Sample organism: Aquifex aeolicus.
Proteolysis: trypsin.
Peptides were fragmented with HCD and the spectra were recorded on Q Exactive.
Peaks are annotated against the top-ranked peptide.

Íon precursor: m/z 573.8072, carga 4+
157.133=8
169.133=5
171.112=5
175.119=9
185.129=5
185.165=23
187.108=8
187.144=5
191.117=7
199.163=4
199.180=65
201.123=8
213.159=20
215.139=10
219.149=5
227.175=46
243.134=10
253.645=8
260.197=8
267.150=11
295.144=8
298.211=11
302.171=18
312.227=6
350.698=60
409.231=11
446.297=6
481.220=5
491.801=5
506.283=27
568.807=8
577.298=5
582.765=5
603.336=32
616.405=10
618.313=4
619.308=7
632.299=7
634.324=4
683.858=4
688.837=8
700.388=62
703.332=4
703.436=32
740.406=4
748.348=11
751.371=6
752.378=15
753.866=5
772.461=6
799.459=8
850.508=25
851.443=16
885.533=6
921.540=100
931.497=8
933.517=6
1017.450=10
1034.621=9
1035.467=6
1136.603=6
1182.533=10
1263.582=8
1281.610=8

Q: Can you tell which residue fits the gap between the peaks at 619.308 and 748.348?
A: The distance between the peaks is 129.040, which fits the residue mass of glutamate (E), 129.043.

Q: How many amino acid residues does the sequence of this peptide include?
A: It contains 20 residues.

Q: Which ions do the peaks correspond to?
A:
175.12,y1
253.65,y4++
302.17,y5++
312.23,int VLV
350.70,y6++
409.23,y3
506.28,y4
582.77,b10-H2O++
603.34,y5
619.31,b5
632.30,b11-H2O++
688.84,b12-H2O++
700.39,y6
748.35,b6
799.46,y7
1017.45,b9-H2O
1035.47,b9
1182.53,b10
1263.58,b11-H2O
1281.61,b11

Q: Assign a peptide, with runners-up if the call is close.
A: KVEN[+0.9840]FEEGTFVLVVPPPPHR
How sure: 90%

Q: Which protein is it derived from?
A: Flavocytochrome C sulfide dehydrogenase (dhsU, O66598), residues 184 to 203.